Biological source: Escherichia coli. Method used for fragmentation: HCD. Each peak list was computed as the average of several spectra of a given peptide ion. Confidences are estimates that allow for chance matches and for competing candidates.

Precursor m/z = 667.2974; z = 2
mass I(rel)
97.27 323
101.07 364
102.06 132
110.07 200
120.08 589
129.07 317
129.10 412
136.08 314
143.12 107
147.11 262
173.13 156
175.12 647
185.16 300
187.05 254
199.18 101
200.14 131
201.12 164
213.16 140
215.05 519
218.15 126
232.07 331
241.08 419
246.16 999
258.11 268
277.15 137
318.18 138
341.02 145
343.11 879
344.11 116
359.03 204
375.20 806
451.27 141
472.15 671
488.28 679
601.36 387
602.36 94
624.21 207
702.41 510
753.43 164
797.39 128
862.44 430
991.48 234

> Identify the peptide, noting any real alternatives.
1) C[+39.9949]AQEC[+57.0215]TLLEAR	99%

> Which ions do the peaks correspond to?
y(2): 246.16
b(3): 343.11
y(3): 375.20
y(4): 488.28
b(4): 472.15
y(1): 175.12
b(2): 215.05
y(6): 702.41
y(7): 862.44
y(5): 601.36
immonium Q: 101.07
int(QE): 258.11
a(2): 187.05
y(8): 991.48
immonium E: 102.06
b(3) isotope: 344.11
y(5) isotope: 602.36

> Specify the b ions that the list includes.
b2, b3 and b4.

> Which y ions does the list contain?
y1, y2, y3, y4, y5, y6, y7 and y8.